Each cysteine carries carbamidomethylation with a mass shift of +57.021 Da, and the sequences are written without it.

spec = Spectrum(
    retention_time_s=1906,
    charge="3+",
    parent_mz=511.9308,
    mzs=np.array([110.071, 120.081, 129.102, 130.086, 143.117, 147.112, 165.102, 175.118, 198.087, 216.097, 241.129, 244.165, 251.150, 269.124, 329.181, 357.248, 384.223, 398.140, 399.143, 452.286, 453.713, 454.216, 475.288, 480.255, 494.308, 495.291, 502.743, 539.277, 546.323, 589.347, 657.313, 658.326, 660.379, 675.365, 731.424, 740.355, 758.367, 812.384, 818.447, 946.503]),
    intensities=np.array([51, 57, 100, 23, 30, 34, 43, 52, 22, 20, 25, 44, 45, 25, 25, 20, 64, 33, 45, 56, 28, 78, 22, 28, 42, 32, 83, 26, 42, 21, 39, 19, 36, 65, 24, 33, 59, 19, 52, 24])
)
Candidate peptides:
1. GGTAAVMQSAATANKR	high, 99%
Formula: C61H108N22O22S
Calculated mass: 1532.7729 Da
Bond coverage: 8 of 15
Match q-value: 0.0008
Peak annotations: y1 (175.118), b3-H2O (198.087), b3 (216.097), b4-H2O (269.124), y10^2 (539.277), y5 (589.347), y6 (660.379), y7 (731.424), y8 (818.447), y9 (946.503)

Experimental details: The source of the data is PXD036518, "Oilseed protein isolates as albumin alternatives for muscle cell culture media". Sample details: organism: Brassica napus; material: rapeseed protein isolate; extract: alkaline extraction, acid precipitation, soluble at pH 7.2, ultrafiltration 3 kDa. enzyme=trypsin. Setup: Orbitrap Exploris 480, HCD.